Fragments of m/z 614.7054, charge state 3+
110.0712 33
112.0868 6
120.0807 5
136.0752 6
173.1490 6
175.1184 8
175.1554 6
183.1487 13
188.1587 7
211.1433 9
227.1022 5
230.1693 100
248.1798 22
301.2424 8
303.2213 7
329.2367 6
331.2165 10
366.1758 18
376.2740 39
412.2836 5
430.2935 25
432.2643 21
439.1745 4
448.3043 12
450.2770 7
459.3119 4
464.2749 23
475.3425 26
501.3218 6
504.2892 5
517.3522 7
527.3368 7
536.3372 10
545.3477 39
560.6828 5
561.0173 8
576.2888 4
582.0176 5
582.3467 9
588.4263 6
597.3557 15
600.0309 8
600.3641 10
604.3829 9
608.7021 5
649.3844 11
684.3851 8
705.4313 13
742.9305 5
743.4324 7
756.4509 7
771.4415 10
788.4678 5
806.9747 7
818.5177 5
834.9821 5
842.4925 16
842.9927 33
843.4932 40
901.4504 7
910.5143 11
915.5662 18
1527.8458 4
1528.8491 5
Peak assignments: 112.0868 -> R-NH3 immonium, 230.1693 -> cleaved tag, 303.2213 -> a1, 331.2165 -> b1, 376.2740 -> y1, 432.2643 -> b2, 464.2749 -> b6^2, 475.3425 -> y2, 504.2892 -> b7-NH3^2, 517.3522 -> a3, 527.3368 -> b3-H2O, 536.3372 -> y7^2, 545.3477 -> b3, 604.3829 -> y3, 608.7021 -> parent-H2O^3, 649.3844 -> y9^2, 684.3851 -> b10^2, 705.4313 -> y4, 756.4509 -> y11^2, 771.4415 -> b5, 818.5177 -> y5, 910.5143 -> b6-NH3, 915.5662 -> y6
Putative IDs: {"(tmt)-TTLPERPLTEVK(tmt)": 0.99}
Mods: a TMT 6/10/11-plex tag on the N-terminus and a TMT 6/10/11-plex tag on K12; Molecular formula: C77[13C]8H146N18[15N]2O24; Calculated monoisotopic mass: 1841.1028 Da; Precursor mass error: -4.6 ppm; Intensity explained: 48%; Backbone bonds with an ion: 10 of 11; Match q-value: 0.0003; From protein: Serine/threonine-protein phosphatase 1 regulatory subunit 10 (Ppp1r10, Q80W00); Residues: 168-179; Protein's organism: Mus musculus; Order not fixed by the main ion series: P4-E5

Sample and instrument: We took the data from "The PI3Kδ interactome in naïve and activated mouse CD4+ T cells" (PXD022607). The analysed material came from Mus musculus. Recorded for this sample: material: CD4+ T cell blasts; extract: streptavidin affinity purification; mixed: p110δ-AviTag vs control pull-down, unstimulated vs TCR-stimulated. Cleavage enzyme: trypsin. Spectra from Q Exactive Plus, fragmentation method HCD.